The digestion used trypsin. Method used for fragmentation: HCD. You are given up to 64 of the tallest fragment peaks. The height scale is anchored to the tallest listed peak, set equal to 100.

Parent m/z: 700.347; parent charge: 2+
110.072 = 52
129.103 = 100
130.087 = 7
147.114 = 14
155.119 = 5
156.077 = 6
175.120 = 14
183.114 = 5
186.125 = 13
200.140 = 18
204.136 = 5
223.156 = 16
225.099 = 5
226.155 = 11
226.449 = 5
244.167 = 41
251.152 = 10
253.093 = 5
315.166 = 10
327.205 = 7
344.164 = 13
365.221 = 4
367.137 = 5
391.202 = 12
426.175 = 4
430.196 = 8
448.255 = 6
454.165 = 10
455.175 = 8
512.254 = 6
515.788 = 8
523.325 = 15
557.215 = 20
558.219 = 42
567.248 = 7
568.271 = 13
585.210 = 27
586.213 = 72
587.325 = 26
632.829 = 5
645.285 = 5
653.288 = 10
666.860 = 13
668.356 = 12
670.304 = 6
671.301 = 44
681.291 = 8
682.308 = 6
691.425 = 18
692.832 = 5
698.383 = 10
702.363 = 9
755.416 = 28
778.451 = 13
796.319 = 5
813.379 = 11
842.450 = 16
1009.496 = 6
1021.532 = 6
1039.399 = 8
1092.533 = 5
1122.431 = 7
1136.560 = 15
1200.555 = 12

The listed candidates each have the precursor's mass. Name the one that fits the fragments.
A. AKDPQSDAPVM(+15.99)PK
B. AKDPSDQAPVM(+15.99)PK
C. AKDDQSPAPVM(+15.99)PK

Answer C: AKDDQSPAPVM(+15.99)PK.

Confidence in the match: confident
Peak annotations:
129.103,y1-H2O
244.167,y2
755.416,y7
587.325,y5
200.140,b2
842.450,y8
1136.560,y11-CH4SO
523.325,y5-CH4SO
147.114,y1
344.164,int(PVM(+15.99))
778.451,y8-CH4SO
1200.555,y11
391.202,y3
668.356,precursor-CH4SO++
813.379,b8
226.155,y2-H2O
315.166,b3
430.196,b4
327.205,y3-CH4SO
130.087,y1-NH3
1021.532,y10-CH4SO
512.254,int(PAPVM(+15.99))
1009.496,b10
645.285,b6
1092.533,b11-CH4SO
183.114,b2-NH3
365.221,int(PAPV)